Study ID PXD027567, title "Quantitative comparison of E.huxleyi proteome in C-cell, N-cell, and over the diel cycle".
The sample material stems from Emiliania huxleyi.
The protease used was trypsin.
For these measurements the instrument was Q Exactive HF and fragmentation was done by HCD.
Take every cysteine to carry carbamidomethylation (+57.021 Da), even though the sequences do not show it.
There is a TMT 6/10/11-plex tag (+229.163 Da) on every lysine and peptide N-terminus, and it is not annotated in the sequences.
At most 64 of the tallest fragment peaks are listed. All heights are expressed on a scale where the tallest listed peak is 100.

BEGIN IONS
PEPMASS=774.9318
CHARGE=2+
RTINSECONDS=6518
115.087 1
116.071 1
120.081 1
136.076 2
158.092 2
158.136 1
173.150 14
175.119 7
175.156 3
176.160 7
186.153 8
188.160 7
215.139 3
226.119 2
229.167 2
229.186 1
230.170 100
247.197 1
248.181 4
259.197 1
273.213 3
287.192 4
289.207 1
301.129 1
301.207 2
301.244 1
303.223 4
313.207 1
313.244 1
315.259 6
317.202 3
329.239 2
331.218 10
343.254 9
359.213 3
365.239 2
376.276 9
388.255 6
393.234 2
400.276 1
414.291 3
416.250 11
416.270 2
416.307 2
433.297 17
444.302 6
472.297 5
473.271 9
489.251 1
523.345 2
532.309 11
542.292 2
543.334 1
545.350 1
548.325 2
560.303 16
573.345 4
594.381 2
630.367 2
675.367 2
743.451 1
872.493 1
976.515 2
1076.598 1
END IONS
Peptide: TLEGLEEDGK
Match confidence: 0.99
Molecular formula: C61[13C]8H115N13[15N]2O24
Theoretical neutral mass: 1547.8448 Da
Precursor error: +2.7 ppm
Bonds covered: 9 of 9
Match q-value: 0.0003
Residues the ladder does not order: none
Assignments: intact tag (230.170) | a1 (303.223) | b1 (331.218) | y1 (376.276) | y2-NH3 (416.270) | a2 (416.307) | y2 (433.297) | b2 (444.302) | a3 (545.350) | y3 (548.325) | b3 (573.345) | b4 (630.367) | b5 (743.451) | b6 (872.493) | y7 (976.515)